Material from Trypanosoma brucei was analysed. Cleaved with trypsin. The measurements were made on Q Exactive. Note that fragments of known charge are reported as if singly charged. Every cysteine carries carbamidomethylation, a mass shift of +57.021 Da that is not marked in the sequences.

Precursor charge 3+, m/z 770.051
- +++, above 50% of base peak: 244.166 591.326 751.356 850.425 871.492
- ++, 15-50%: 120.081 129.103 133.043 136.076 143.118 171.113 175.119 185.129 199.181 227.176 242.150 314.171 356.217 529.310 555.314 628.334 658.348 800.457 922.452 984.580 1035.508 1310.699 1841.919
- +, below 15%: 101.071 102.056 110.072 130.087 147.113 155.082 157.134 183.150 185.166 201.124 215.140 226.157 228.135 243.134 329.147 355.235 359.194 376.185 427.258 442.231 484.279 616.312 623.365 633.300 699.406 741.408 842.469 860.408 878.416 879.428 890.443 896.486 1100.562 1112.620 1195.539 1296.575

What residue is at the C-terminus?
Arginine, symbol R.

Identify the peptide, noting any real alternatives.
1. AVALEVATTGVTCNAVCPGYVR (confidence 98%)

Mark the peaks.
- y6, 751.356
- y5, 591.326
- y7, 850.425
- b3, 242.150
- y9, 1035.508
- b2, 171.113
- y1, 175.119
- immonium Y, 136.076
- a2, 143.118
- internal ALE, 314.171
- immonium C(cam), 133.043
- b5, 484.279
- y10, 1195.539
- y11, 1296.575
- y6^2, 376.185
- immonium E, 102.056
- b4, 355.235
- internal TTGV, 359.194

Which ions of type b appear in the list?
b2, b3, b4 and b5.